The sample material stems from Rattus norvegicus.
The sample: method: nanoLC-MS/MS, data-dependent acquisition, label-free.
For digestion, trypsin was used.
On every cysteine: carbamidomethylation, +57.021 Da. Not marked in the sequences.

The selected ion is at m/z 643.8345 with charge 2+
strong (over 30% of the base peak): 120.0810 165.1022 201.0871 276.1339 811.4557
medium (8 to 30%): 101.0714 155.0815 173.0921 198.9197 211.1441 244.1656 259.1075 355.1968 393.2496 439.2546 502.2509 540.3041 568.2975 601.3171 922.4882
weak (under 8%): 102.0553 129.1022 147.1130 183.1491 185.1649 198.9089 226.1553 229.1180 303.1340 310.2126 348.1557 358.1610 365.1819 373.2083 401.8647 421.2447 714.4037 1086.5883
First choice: AEFQPLVEEPK, 0.99
Calculated mass: 1285.6554 Da
Precursor error: -0.8 ppm
Explained intensity: 82%
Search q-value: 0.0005
Measured neutral mass: 1285.654 Da
Ions assigned: 147.1130 [y1+], 244.1656 [y2+], 373.2083 [y3+], 502.2509 [y4+], 601.3171 [y5+], 714.4037 [y6+], 811.4557 [y7+], 1086.5883 [y9+], 201.0871 [b2+], 348.1557 [b3+], 129.1022 [y1-H2O+], 226.1553 [y2-H2O+], 355.1968 [y3-H2O+], 922.4882 [y8-NH3+], 173.0921 [a2+], 183.1491 [PL-CO internal], 211.1441 [PL internal], 229.1180 [VE internal], 276.1339 [FQ internal], 310.2126 [PLV internal], 358.1610 [VEE internal], 439.2546 [PLVE internal], 568.2975 [PLVEE internal], 101.0714 [imm. Q], 102.0553 [imm. E], 120.0810 [imm. F]